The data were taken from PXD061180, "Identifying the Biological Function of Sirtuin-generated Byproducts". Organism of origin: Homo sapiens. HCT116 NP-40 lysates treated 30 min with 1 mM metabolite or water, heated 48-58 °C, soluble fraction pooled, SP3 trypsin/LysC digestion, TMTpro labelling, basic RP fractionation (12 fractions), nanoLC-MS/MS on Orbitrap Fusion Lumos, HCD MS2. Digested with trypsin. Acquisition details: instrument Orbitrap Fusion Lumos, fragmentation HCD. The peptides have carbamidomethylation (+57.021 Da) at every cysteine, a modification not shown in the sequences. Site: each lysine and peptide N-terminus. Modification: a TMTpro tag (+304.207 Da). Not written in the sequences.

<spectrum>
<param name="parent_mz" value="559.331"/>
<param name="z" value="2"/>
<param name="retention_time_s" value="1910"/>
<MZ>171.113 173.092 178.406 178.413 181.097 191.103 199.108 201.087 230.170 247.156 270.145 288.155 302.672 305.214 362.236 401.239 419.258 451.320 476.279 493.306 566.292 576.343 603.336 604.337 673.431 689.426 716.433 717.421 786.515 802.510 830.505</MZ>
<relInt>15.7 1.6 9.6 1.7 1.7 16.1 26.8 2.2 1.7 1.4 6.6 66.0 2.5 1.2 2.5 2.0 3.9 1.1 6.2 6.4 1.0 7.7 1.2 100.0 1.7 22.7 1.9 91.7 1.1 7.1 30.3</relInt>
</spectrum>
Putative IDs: {"GGGQIIPTA": "99%"}
Formula: C43[13C]7H85N11[15N]2O15
Bond coverage: 7 of 8
Measured neutral mass: 1116.647 Da
Specificity: one end was not made by the enzyme
Annotation:
604.337 b4+
717.421 b5+
288.155 y3+
830.505 b6+
199.108 internal PT
689.426 a5+
191.103 y2+
171.113 internal PT-CO
576.343 a4+
802.510 a6+
270.145 y3-H2O+
476.279 b3+
419.258 b2+
362.236 b1+
401.239 y4+
181.097 internal PT-H2O
173.092 y2-H2O+
305.214 whole tag